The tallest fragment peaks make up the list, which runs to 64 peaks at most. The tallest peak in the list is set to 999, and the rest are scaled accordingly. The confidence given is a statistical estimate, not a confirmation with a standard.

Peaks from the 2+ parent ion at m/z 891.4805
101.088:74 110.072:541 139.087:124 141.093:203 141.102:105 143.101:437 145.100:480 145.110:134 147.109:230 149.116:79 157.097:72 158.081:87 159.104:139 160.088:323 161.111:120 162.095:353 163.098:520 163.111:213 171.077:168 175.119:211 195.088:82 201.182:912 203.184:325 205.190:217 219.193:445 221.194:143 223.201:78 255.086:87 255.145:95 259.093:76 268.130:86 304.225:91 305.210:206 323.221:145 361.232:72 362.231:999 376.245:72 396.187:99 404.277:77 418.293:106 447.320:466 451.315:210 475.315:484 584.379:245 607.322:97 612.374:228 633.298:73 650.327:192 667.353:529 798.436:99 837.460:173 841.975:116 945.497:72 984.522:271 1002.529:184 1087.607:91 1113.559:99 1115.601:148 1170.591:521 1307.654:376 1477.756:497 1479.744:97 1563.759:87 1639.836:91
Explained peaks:
ion	m/z
Imm-H	110.072
internal P(+15.99)G	171.077
y1	175.119
internal HG	195.088
y2-NH3	255.145
internal P(+15.99)GP	268.130
tag ion	305.210
b1	362.231
internal P(+15.99)GPAG	396.187
a2	447.320
b2	475.315
a3	584.379
b3	612.374
y7-NH3	650.327
y7	667.353
b5	798.436
y9	837.460
b6	945.497
y10	984.522
b7	1002.529
y11	1113.559
b8	1115.601
y12	1170.591
y13	1307.654
Putative peptide: (+304.21)-GLHGEFGLP(+15.99)GPAGPR (0.65)
Precursor neutral mass: 1780.946 Da

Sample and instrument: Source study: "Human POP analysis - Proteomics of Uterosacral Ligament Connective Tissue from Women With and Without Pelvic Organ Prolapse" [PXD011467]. The biological source of the sample is Homo sapiens. Sample details: material: uterosacral ligament connective tissue. The proteins were cleaved with trypsin. Spectra were acquired on Q Exactive.